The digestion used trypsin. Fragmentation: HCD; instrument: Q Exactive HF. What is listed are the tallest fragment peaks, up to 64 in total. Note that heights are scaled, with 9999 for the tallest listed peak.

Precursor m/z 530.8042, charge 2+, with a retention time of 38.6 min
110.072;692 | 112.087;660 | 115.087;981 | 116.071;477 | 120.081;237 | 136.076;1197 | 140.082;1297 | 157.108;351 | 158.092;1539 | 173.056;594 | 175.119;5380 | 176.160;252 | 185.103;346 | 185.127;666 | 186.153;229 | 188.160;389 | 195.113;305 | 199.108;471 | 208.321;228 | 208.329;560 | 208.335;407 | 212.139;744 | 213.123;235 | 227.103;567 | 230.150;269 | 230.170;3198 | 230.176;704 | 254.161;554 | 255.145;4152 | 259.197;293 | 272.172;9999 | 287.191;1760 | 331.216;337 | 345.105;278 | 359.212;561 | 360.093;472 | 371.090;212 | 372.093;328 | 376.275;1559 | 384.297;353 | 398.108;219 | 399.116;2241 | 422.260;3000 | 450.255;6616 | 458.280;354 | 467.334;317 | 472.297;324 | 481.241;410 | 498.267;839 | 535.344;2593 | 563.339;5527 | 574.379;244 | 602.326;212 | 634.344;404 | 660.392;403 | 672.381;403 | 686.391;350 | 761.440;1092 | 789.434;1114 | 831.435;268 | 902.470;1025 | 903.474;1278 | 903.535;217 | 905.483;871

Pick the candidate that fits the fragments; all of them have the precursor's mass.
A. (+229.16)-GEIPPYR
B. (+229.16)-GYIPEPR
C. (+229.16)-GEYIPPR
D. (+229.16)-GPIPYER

(+229.16)-GYIPEPR, option B. b and y ions with a match: 2 for A, 8 for B, 4 for C and 2 for D.

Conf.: confident, 99%
Identified fragments: 112.087 = immonium R-NH3 | 136.076 = immonium Y | 157.108 = y1-H2O | 158.092 = y1-NH3 | 175.119 = y1 | 199.108 = int. PE-CO | 227.103 = int. PE | 230.170 = cleaved tag | 254.161 = y2-H2O | 255.145 = y2-NH3 | 259.197 = a1 | 272.172 = y2 | 287.191 = b1 | 422.260 = a2 | 450.255 = b2 | 481.241 = y4-NH3 | 498.267 = y4 | 535.344 = a3 | 563.339 = b3 | 660.392 = b4 | 761.440 = a5 | 789.434 = b5